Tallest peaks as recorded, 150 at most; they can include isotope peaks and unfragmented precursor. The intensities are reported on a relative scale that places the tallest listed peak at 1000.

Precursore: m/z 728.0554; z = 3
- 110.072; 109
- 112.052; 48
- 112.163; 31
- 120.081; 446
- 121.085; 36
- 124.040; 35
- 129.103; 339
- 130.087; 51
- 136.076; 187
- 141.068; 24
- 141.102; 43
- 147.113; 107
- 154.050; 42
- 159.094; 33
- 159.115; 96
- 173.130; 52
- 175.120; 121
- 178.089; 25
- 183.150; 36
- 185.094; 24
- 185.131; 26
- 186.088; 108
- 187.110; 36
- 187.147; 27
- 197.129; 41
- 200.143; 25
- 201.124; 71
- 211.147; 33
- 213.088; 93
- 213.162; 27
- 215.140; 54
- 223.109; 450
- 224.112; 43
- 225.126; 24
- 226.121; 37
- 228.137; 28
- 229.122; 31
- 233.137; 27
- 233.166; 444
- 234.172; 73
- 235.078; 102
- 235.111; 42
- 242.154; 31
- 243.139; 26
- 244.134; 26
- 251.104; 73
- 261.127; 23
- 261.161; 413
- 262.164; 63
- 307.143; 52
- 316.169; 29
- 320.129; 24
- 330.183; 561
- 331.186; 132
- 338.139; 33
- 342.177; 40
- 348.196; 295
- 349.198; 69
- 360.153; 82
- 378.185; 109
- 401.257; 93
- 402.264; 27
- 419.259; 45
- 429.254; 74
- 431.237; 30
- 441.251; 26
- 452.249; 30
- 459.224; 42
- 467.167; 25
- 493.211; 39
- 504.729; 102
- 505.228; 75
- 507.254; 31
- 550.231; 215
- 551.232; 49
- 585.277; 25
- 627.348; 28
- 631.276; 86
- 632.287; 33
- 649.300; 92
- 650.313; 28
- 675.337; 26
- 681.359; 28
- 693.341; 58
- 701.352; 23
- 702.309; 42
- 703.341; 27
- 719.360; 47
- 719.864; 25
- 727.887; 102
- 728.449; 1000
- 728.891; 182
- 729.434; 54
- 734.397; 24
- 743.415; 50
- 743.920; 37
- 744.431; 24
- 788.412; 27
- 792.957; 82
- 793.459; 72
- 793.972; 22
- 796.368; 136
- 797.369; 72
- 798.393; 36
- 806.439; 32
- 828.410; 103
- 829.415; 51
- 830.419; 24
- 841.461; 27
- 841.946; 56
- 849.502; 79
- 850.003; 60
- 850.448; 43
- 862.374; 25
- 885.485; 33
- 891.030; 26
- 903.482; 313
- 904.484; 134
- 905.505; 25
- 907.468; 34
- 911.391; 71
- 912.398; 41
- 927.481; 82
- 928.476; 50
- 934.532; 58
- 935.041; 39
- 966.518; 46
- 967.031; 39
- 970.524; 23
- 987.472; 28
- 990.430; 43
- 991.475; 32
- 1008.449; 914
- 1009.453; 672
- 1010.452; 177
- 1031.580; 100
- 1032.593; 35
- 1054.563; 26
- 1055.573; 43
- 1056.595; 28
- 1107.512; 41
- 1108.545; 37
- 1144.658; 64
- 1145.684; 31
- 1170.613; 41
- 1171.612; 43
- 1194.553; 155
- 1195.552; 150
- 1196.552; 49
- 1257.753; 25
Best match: SYSM[Oxidation]IVNNLLKPISVEGSSK - 99%
Modified residues: oxidation on M4; Elemental formula: C95H160N24O32S; Theoretical neutral mass: 2181.1351 Da; Mass error: +4.2 ppm; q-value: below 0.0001; Organism: Homo sapiens; Residues whose order the peaks leave open: S1-Y2, S14-S19
Identified fragments: {"147.113": "y1", "693.341": "y7", "806.439": "y8", "903.482": "y9", "452.249": "y9^2+", "1031.580": "y10", "1144.658": "y11", "1257.753": "y12", "743.415": "y14^2+", "792.957": "y15^2+", "849.502": "y16^2+", "966.518": "y18^2+", "251.104": "b2", "338.139": "b3", "129.103": "y1-18", "130.087": "y1-17", "675.337": "y7-18", "788.412": "y8-18", "885.485": "y9-18", "934.532": "y18-64^2+", "320.129": "b3-18", "467.167": "b4-18", "223.109": "a2", "136.076": "Imm-Y", "224.112": "a2 isotope", "743.920": "y14^2+ isotope", "793.459": "y15^2+ isotope", "850.003": "y16^2+ isotope", "904.484": "y9 isotope", "935.041": "y18-64^2+ isotope", "1032.593": "y10 isotope"}

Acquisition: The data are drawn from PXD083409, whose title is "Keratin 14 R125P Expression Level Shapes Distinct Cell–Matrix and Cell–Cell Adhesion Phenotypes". Material from Homo sapiens was analysed. The study asks how the expression level of the dominant keratin 14 R125P mutation, which causes epidermolysis bullosa simplex, reshapes the adhesome and matrisome. Integrin adhesion complexes were isolated from isogenic human keratinocyte lines expressing defined ratios of wild-type and mutant K14 and quantified by label-free spectral-count proteomics. Protein cleavage by trypsin. Mass spectrometer: Q Exactive HF.